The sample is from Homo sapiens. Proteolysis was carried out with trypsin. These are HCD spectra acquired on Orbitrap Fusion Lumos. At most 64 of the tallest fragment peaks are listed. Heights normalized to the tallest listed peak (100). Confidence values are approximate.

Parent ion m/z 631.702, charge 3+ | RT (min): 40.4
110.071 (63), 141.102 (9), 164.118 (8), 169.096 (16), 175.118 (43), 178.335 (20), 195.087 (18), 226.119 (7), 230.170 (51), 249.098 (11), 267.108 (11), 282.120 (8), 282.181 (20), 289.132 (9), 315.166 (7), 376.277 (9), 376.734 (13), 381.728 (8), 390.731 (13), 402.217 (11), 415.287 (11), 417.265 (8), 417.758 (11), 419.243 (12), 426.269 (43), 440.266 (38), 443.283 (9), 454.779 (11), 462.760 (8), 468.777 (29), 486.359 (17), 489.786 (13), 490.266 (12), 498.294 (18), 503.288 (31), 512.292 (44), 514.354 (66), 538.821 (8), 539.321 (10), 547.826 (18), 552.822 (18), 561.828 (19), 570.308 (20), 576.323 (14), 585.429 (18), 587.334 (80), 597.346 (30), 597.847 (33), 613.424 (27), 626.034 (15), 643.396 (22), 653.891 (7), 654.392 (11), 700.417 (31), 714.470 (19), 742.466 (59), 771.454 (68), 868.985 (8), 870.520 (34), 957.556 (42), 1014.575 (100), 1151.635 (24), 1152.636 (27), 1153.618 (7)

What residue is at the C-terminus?
Arginine (R)

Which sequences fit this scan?
VGK[TMT6plex]VEHGSVALPAIMR
Match probability: 99%

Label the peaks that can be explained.
175.118 y(1) +R
419.243 y(3) +IM
587.334 y(5) +PA
700.417 y(6) +L
771.454 y(7) +A
870.520 y(8) +V
957.556 y(9) +S
1014.575 y(10) +G
1151.635 y(11) +H
576.323 y(11)(2+)
514.354 b(3) +VGK[TMT6plex]
613.424 b(4) +V
742.466 b(5) +E
440.266 b(6)(2+) +H
468.777 b(7)(2+) +G
512.292 b(8)(2+) +S
561.828 b(9)(2+) +V
597.346 b(10)(2+) +A
653.891 b(11)(2+) +L
289.132 y(2)-17
402.217 y(3)-17
570.308 y(5)-17
503.288 b(8)-18(2+)
552.822 b(9)-18(2+)
486.359 a(3)
585.429 a(4)
714.470 a(5)
626.034 p-17(3+)
141.102 int PA-28
169.096 int PA
195.087 int HG
249.098 int EH-18
267.108 int EH
282.120 int HGS
282.181 int ALP
315.166 int GSVA
415.287 int GK[TMT6plex]
643.396 int GK[TMT6plex]VE
110.071 imm(H)
230.170 whole tag
597.847 b(10)(2+) iso1
654.392 b(11)(2+) iso1
1152.636 y(11) iso1

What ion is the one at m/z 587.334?
The m/z 587.334 peak is y(5), meaning the last 5 residues (PAIMR), charge 1+.